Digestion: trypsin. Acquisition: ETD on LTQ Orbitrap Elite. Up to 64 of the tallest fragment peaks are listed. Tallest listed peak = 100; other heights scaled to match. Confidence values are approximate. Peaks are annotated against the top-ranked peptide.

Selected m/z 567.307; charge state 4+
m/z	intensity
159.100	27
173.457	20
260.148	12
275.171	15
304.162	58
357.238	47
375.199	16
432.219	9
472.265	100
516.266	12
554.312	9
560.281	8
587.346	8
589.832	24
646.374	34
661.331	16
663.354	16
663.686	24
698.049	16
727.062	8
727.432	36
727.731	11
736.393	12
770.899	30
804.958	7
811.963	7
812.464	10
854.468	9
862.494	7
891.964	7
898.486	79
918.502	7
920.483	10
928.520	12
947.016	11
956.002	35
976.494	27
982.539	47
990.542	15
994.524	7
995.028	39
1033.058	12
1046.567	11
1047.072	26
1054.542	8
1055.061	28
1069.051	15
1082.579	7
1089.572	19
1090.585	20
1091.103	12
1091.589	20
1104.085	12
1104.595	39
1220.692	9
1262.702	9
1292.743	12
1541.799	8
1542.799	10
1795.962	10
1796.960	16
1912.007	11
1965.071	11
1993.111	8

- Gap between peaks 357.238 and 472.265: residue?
  The gap comes to 115.027. The residue that fits is aspartate (D), residue mass 115.027.

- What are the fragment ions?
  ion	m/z
z(1) +R	159.10
z(3) +VV	357.24
z(4) +D	472.27
z(6) +RV	727.43
z(10)^2	554.31
z(11)^2 +A	589.83
z(12)^2 +L	646.37
z(16)^2	854.47
z(17)^2 +Q	918.50
z(18)^2 +G	947.02
z(19)^2 +A	982.54
z(20)^2 +Q	1046.57
z(20)^3	698.05
z(21)^3 +S	727.06
c(3) +ASQ	304.16
c(4) +A	375.20
c(5) +G	432.22
c(6) +Q	560.28
c(7) +T	661.33
c(10) +ALM	976.49
c(11) +L	1089.57
c(16)^2	770.90
c(18) +RV	1795.96
c(18)^2	898.49
c(19)^2 +D	956.00
c(21)^2 +VV	1055.06
z(12)+H	1292.74
z(19)+H	1965.07
z(20)^2+i	1047.07
c(11)+i	1090.59
c(11)+2i	1091.59
c(18)+i	1796.96

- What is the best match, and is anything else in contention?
  ASQAGQTALMLAVSHGRVDVVR [0.99]

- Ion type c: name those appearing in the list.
  c3, c4, c5, c6, c7, c10, c11, c16, c18, c19 and c21.